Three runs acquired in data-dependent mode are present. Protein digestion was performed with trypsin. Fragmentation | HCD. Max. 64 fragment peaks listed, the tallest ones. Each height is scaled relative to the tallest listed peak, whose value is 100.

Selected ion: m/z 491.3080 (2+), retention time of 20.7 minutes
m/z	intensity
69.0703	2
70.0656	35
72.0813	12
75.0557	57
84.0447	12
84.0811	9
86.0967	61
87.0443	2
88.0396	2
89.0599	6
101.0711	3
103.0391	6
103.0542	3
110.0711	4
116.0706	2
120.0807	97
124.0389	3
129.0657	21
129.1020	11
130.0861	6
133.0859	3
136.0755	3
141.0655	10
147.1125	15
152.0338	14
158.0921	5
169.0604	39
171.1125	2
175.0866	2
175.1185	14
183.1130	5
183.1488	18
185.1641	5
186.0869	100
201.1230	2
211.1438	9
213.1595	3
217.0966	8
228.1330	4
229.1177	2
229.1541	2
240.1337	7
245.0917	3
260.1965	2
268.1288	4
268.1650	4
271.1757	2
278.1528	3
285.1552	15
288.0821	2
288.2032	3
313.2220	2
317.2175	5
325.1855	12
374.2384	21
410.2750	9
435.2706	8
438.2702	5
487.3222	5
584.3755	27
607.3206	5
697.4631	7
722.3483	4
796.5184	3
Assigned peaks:
| m/z | ion |
|---|---|
| 147.1125 | y_1 +K |
| 260.1965 | y_2 +L |
| 317.2175 | y_3 +G |
| 374.2384 | y_4 +G |
| 487.3222 | y_5 +I |
| 584.3755 | y_6 +P |
| 697.4631 | y_7 +L |
| 186.0869 | b_2 +GQ |
| 285.1552 | b_3 +V |
| 129.1020 | y_1-18 |
| 130.0861 | y_1-17 |
| 169.0604 | b_2-17 |
| 268.1288 | b_3-17 |
| 158.0921 | a_2 |
| 171.1125 | internal-IG |
| 183.1488 | internal-LP-28 |
| 185.1641 | internal-VL-28 |
| 211.1438 | internal-LP |
| 213.1595 | internal-VL |
| 228.1330 | internal-QV |
| 268.1650 | internal-PIG |
| 325.1855 | internal-PIGG |
| 438.2702 | internal-QVLP |
| 70.0656 | immonium P |
| 72.0813 | immonium V |
| 84.0447 | immonium Q-17 |
| 84.0811 | immonium K-17 |
| 86.0967 | immonium L/I |
| 101.0711 | immonium Q |
Peptide candidates: {"GQVLPIGGLK": 0.99}
Modified residues: none
Calculated monoisotopic mass: 980.6019 Da
Precursor error: -0.4 ppm
Bond coverage: 8 of 9
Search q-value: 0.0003
Precursor neutral mass: 980.601 Da
Order not fixed by the main ion series: G1-Q2